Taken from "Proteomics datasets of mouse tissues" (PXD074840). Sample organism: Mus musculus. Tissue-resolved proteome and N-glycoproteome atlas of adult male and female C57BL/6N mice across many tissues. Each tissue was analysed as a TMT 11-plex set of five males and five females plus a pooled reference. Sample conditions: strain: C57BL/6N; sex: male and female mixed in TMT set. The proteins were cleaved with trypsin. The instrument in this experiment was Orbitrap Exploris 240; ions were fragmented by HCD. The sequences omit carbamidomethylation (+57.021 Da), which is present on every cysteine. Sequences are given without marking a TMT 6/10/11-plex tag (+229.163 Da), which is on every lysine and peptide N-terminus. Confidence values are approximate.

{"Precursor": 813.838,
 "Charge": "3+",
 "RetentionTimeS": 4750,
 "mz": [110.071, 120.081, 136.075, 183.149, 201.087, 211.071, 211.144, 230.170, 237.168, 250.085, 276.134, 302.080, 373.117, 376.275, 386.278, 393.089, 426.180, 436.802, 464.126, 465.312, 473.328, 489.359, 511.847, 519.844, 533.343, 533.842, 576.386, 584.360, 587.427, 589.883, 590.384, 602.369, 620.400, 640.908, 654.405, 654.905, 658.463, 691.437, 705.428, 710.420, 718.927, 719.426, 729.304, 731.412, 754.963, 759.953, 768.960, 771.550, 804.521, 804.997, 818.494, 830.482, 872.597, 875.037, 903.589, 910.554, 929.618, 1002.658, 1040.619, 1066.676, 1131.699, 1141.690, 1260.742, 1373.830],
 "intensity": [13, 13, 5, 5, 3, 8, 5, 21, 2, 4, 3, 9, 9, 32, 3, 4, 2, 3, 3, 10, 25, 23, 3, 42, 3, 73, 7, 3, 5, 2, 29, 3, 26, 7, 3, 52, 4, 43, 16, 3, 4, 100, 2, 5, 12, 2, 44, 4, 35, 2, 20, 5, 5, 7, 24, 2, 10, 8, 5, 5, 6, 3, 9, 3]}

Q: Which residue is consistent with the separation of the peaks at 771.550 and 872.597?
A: Difference 101.047, in line with threonine (T) (residue mass 101.048).

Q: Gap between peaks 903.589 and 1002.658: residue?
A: The spacing comes out at 99.069. That corresponds to valine (V), residue mass 99.068.

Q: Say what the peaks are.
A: 376.275 is y1 +K, 489.359 is y2 +L, 620.400 is y3 +M, 691.437 is y4 +A, 804.521 is y5 +L, 903.589 is y6 +V, 1002.658 is y7 +V, 1131.699 is y8 +E, 1260.742 is y9 +E, 1373.830 is y10 +L, 587.427 is b1 +K, 658.463 is b2 +A, 771.550 is b3 +L, 386.278 is b3²⁺, 872.597 is b4 +T, 436.802 is b4²⁺, 929.618 is b5 +G, 465.312 is b5²⁺, 1066.676 is b6 +H, 533.842 is b6²⁺, 590.384 is b7²⁺ +L, 654.905 is b8²⁺ +E, 719.426 is b9²⁺ +E, 768.960 is b10²⁺ +V, 818.494 is b11²⁺ +V, 875.037 is b12²⁺ +L, 910.554 is b13²⁺ +A, 710.420 is b9-H2O²⁺, 759.953 is b10-H2O²⁺, 110.071 is imm(H), 230.170 is cleaved tag

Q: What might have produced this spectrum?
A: KALTGHLEEVVLAMLK
Match confidence: 0.99

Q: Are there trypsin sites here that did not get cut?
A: 1 altogether: after K1.

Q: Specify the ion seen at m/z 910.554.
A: Ion b13²⁺ is the peak at m/z 910.554: the first 13 residues (KALTGHLEEVVLA), charge 2+.